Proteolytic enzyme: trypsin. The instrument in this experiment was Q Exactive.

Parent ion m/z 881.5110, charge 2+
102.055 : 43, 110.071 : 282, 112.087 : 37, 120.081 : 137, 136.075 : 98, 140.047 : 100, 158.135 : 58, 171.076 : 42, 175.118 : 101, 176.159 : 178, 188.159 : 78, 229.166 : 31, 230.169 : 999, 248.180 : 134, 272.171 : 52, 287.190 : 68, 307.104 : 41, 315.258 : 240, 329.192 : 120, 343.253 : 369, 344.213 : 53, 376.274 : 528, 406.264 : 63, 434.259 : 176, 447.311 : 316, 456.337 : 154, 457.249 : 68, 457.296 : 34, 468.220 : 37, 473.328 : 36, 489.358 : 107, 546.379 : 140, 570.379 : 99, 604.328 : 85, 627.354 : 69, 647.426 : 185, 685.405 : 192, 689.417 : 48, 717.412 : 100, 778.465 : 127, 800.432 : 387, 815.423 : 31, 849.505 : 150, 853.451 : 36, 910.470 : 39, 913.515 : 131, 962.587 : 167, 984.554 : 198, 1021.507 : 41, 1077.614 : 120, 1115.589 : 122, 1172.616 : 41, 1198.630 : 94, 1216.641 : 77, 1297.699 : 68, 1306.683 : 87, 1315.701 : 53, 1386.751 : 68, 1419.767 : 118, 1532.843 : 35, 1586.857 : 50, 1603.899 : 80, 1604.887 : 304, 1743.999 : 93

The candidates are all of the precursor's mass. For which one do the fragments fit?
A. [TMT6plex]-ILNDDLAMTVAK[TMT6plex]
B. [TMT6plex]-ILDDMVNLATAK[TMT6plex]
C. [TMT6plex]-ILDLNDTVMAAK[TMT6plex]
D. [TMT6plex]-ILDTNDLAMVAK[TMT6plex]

A: [TMT6plex]-ILNDDLAMTVAK[TMT6plex].

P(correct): 99%
Labelled peaks: 230.169 tag ion, 315.258 a1, 343.253 b1, 376.274 y1, 447.311 y2, 456.337 b2, 546.379 y3, 570.379 b3, 647.426 y4, 685.405 b4, 778.465 y5, 800.432 b5, 849.505 y6, 913.515 b6, 962.587 y7, 984.554 b7, 1077.614 y8, 1115.589 b8, 1198.630 b9-18, 1216.641 b9, 1297.699 b10-18, 1306.683 y10, 1315.701 b10, 1386.751 b11, 1419.767 y11